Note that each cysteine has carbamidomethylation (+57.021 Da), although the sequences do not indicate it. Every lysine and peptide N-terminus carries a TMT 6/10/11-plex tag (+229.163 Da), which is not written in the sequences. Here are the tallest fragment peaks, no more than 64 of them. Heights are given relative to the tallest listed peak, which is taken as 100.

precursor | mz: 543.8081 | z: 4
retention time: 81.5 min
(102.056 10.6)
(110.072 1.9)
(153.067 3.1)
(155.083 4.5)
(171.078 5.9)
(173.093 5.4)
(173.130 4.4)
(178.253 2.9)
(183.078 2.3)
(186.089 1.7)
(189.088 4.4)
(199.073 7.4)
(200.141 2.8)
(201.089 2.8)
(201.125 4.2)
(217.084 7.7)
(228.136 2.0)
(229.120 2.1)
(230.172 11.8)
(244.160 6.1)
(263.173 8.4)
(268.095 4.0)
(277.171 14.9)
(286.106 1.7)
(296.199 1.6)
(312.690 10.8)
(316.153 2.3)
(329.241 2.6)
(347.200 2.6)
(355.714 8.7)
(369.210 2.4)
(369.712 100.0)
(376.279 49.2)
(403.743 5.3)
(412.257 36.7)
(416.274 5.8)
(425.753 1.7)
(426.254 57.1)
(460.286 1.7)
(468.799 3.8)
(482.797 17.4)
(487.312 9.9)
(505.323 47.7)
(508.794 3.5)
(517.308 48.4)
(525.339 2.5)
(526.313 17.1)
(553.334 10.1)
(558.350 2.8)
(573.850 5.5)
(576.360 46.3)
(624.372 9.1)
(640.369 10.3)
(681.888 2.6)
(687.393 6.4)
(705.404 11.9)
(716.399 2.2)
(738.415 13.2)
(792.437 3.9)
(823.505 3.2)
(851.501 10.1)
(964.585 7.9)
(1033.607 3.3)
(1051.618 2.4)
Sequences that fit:
1) VSHANILSIDTSEAEK, probability 0.99
Molecular formula: C88[13C]8H160N22[15N]2O32 | Mass error: +8.9 ppm | Explained intensity: 92% | Source protein: Aldehyde oxidase and xanthine dehydrogenase molybdopterin binding (Dhaf_3146, B8G1B6) | Location: 217-232 | Neutral mass: 2171.203 Da
Marked peaks: immonium E at 102.056, immonium H at 110.072, internal-TS-H2O at 171.078, internal-EA-CO at 173.093, internal-LS-CO at 173.130, internal-EA-H2O at 183.078, internal-AN at 186.089, internal-TS at 189.088, internal-DT-H2O at 199.073, internal-NI-CO at 200.141, internal-EA at 201.089, internal-LS at 201.125, internal-DT at 217.084, internal-NI at 228.136, internal-ID at 229.120, cleaved tag at 230.172, y_2-H2O++ at 244.160, b_3++ at 277.171, b_4++ at 312.690, internal-SID at 316.153, b_1+ at 329.241, b_5++ at 369.712, y_1+ at 376.279, internal-ANIL at 412.257, b_2+ at 416.274, b_6++ at 426.254, b_7++ at 482.797, y_2-H2O+ at 487.312, y_2+ at 505.323, b_8-H2O++ at 517.308, a_3+ at 525.339, b_8++ at 526.313, b_3+ at 553.334, y_3-H2O+ at 558.350, b_9-H2O++ at 573.850, y_3+ at 576.360, b_4+ at 624.372, b_10++ at 640.369, b_11-H2O++ at 681.888, y_4-H2O+ at 687.393, y_4+ at 705.404, b_5+ at 738.415, y_5+ at 792.437, a_6+ at 823.505, b_6+ at 851.501, b_7+ at 964.585, b_8-H2O+ at 1033.607, b_8+ at 1051.618

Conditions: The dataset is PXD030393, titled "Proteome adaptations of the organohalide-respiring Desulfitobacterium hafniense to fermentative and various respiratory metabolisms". Species: Desulfitobacterium hafniense DCB-2. Sample details: strain: DCB-2; material: cells; extract: OFF-Gel peptide fraction; fraction: 03. For digestion, trypsin was used. The peptide ions were fragmented by HCD; the mass spectrometer was Orbitrap Fusion Lumos.